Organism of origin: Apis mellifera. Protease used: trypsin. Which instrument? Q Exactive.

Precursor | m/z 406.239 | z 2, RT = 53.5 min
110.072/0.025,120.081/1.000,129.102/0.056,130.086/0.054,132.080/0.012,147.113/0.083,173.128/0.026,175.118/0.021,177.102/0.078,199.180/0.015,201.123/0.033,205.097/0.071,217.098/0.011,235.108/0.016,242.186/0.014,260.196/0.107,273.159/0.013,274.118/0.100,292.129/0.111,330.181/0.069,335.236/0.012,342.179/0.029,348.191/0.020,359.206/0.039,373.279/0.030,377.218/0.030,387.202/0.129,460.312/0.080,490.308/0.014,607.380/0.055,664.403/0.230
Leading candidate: FGFSLIK - very high
Chemical formula: C41H62N8O9
Monoisotopic mass: 810.4640 Da
Share of listed intensity explained: 87%
Bond coverage: 6 of 6
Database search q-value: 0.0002
Taxon: Apis mellifera
Fragment ions:
110.072/0.025 "?",120.081/1.000 "F immonium",129.102/0.056 "y1-H2O",130.086/0.054 "y1-NH3",132.080/0.012 "?",147.113/0.083 "y1",173.128/0.026 "int. SL-CO",175.118/0.021 "?",177.102/0.078 "a2",199.180/0.015 "?",201.123/0.033 "int. SL",205.097/0.071 "b2",217.098/0.011 "int. FS-H2O",235.108/0.016 "int. FS",242.186/0.014 "y2-H2O",260.196/0.107 "y2",273.159/0.013 "?",274.118/0.100 "int. GFS-H2O",292.129/0.111 "int. GFS",330.181/0.069 "int. FSL-H2O",335.236/0.012 "?",342.179/0.029 "?",348.191/0.020 "int. FSL",359.206/0.039 "?",373.279/0.030 "y3",377.218/0.030 "?",387.202/0.129 "?",460.312/0.080 "y4",490.308/0.014 "?",607.380/0.055 "y5",664.403/0.230 "y6"